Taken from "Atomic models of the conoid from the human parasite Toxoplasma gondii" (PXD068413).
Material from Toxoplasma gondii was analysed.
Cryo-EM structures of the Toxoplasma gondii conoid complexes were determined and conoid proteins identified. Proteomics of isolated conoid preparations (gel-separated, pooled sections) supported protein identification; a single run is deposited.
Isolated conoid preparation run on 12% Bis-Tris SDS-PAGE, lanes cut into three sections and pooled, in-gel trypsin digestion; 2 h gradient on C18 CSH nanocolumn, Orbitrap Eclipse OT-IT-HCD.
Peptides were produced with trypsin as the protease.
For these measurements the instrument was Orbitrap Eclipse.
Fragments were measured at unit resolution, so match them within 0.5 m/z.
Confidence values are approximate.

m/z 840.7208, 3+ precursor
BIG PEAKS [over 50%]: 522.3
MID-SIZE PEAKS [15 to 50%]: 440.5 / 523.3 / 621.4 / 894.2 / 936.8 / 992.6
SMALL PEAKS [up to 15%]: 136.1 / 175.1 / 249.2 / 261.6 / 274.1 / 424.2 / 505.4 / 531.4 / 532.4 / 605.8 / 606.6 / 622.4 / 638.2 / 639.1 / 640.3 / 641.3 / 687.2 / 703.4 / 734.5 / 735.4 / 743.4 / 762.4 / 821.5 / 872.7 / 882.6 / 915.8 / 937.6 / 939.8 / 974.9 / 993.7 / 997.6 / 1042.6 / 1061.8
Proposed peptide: YLM(ox)TDLEDLDSSEGNSLVPYSR
Chance of being right: 0.90
Chemical formula: C107H166N26O42S; Precursor mass error: +1.3 ppm; Intensity explained: 56%; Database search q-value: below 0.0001; Protein's organism: Toxoplasma gondii; Order not fixed by the main ion series: Y1-M3, T4-D8, L9-E13, G14-N15, P19-S21
Matched peaks: imm Y = 136.1, y(1)+ = 175.1, a(2)+ = 249.2, b(3)+ = 424.2, y(4)-NH3+ = 505.4, y(4)+ = 522.3, y(4)+ isotope = 523.3, y(5)+ = 621.4, y(5)+ isotope = 622.4, y(6)+ = 734.5, b(6)-H2O+ = 735.4, y(14)++ = 762.4, y(7)+ = 821.5, b(16)++ = 894.2, y(9)+ = 992.6, y(9)+ isotope = 993.7, b(8)+ = 997.6